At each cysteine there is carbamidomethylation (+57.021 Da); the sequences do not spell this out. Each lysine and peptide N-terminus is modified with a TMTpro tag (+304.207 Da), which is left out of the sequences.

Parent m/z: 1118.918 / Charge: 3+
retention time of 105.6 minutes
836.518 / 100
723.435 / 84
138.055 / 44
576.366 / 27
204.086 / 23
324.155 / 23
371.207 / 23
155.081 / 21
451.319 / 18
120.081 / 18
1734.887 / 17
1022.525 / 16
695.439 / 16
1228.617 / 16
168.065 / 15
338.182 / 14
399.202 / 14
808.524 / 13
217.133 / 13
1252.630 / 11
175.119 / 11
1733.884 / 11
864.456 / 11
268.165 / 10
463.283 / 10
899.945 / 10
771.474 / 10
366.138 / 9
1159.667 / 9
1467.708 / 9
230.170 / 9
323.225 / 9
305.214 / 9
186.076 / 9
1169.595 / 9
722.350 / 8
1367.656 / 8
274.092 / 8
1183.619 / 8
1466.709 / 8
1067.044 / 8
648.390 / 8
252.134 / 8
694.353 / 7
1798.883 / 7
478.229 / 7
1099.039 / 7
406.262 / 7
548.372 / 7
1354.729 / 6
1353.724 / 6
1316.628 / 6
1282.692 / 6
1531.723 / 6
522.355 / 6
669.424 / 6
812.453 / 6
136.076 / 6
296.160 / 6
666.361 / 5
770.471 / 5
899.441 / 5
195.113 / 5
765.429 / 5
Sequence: GTLFLPPEPGPFPGIVDM(ox)FGTGGGLLEYR
Assignment confidence: high
Mods: oxidation on M18
Monoisotopic mass: 3353.7331 Da
Share of listed intensity explained: 57%
Bond coverage: 12 of 28
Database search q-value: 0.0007
Residues the ladder does not order: G1-T2, P6-E8, P9-F12, P13-D17, G20-T21, G22-E27
Annotation:
  120.081 imm F
  136.076 imm Y
  175.119 y1
  252.134 int. PGP
  268.165 int. PGI
  305.214 tag ion
  324.155 int. PPE
  338.182 y2
  399.202 int. PGPF
  463.283 b2
  478.229 int. PPEPG
  548.372 a3
  576.366 b3
  695.439 a4
  723.435 b4
  808.524 a5
  836.518 b5
  864.456 y8
  899.441 y17^2+
  899.945 y17^2+ iso1
  1022.525 y10
  1159.667 b8
  1169.595 y11
  1252.630 y12-CH4SO
  1316.628 y12
  1367.656 y13-CH4SO
  1733.884 y17-CH4SO
  1734.887 y17-CH4SO iso1

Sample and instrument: The biological material was derived from Homo sapiens. Digestion protease: trypsin. Fragmentation was carried out by HCD, with Orbitrap Exploris 480 as the instrument.